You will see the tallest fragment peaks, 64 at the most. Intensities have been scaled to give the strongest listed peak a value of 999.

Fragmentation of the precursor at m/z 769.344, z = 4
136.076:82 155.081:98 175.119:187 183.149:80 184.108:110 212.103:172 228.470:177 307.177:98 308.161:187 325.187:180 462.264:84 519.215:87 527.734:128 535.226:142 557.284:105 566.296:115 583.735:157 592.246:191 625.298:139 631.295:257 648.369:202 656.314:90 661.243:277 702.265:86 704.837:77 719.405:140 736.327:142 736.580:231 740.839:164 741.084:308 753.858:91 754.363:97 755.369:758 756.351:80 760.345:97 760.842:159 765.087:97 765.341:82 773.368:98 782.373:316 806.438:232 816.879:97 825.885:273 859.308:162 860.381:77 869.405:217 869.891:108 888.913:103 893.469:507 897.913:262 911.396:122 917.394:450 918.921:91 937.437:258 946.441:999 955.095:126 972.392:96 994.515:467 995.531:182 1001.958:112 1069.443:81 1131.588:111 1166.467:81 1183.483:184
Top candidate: TSYCRNP[+15.9949]LCEPGSSGGSSGSHTSSASVTSVR
Assignment confidence: 0.65
Competing matches: anything else, probability 0.35
Neutral mass: 3073.347 Da
Peak annotations:
136.076 82 Y immonium
155.081 98 int(PG)
175.119 187 y1
183.149 80 ?
184.108 110 ?
212.103 172 ?
228.470 177 ?
307.177 98 ?
308.161 187 ?
325.187 180 ?
462.264 84 y4
519.215 87 b9-NH3^2+
527.734 128 b9^2+
535.226 142 ?
557.284 105 y11-H2O^2+
566.296 115 y11^2+
583.735 157 b10-NH3^2+
592.246 191 b10^2+
625.298 139 ?
631.295 257 y21^3+
648.369 202 y6
656.314 90 ?
661.243 277 ?
702.265 86 ?
704.837 77 ?
719.405 140 y7
736.327 142 ?
736.580 231 ?
740.839 164 ?
741.084 308 ?
753.858 91 y16^2+
754.363 97 y16^2+ 13C
755.369 758 ?
756.351 80 ?
760.345 97 ?
760.842 159 ?
765.087 97 prec-NH3^4+
765.341 82 prec-NH3^4+ 13C
773.368 98 y17-H2O^2+
782.373 316 y17^2+
806.438 232 y8
816.879 97 y18-H2O^2+
825.885 273 y18^2+
859.308 162 ?
860.381 77 ?
869.405 217 y19^2+
869.891 108 ?
888.913 103 y20-H2O^2+
893.469 507 y9
897.913 262 y20^2+
911.396 122 ?
917.394 450 ?
918.921 91 ?
937.437 258 y21-H2O^2+
946.441 999 y21^2+
955.095 126 ?
972.392 96 b20^2+
994.515 467 y10
995.531 182 ?
1001.958 112 y22-H2O^2+
1069.443 81 ?
1131.588 111 y11
1166.467 81 b10-NH3
1183.483 184 b10

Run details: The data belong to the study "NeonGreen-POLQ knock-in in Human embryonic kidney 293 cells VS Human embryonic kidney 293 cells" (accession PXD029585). In terms of species, the sample is from Homo sapiens. Protease for the digest: trypsin. Spectra were recorded on Orbitrap Exploris 480 using HCD fragmentation.